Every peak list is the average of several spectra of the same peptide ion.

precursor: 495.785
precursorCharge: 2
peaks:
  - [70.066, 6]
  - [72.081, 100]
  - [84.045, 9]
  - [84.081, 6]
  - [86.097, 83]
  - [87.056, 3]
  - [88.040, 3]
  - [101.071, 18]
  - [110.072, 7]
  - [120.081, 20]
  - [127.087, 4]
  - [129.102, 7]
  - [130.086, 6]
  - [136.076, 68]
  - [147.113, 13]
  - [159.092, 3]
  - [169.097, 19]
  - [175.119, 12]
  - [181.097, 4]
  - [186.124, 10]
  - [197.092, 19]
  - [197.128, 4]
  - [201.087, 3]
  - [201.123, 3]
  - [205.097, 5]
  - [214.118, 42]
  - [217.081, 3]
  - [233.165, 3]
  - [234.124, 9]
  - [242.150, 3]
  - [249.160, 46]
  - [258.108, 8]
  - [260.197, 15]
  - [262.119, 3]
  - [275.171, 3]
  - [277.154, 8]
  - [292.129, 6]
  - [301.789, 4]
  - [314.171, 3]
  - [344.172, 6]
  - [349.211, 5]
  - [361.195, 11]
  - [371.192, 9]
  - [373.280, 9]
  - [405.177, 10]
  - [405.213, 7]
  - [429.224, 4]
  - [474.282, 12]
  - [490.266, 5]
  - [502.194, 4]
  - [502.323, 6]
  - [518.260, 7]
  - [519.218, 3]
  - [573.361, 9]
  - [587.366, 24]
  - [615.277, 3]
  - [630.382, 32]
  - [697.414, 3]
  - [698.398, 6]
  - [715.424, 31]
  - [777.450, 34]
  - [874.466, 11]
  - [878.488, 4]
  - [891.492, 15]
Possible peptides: {"VNFGAEILK": 0.99}
PTMs: none
Molecular formula: C46H75N11O13
Monoisotopic mass: 989.5546 Da
Matched intensity: 58%
Backbone bonds with an ion: 8 of 8
Protein's organism: Escherichia coli
Residues the ladder does not order: none
Fragment assignments: 72.081 (V immonium), 86.097 (L/I immonium), 214.118 (b2), 777.450 (y7), 630.382 (y6), 120.081 (F immonium), 197.092 (b2-NH3), 260.197 (y2), 891.492 (y8), 147.113 (y1), 874.466 (y8-NH3), 186.124 (a2), 405.177 (int(FGAE)), 84.045 (E-H2O immonium), 373.280 (y3), 573.361 (y5), 371.192 (int(GAEI)), 234.124 (int(NF-CO)), 258.108 (int(GAE)), 129.102 (y1-H2O), 130.086 (y1-NH3), 502.323 (y4), 84.081 (K-NH3 immonium), 205.097 (int(FG)), 201.087 (int(AE)), 262.119 (int(NF)), 87.056 (N immonium), 314.171 (int(AEI))

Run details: organism=Escherichia coli. These are HCD spectra.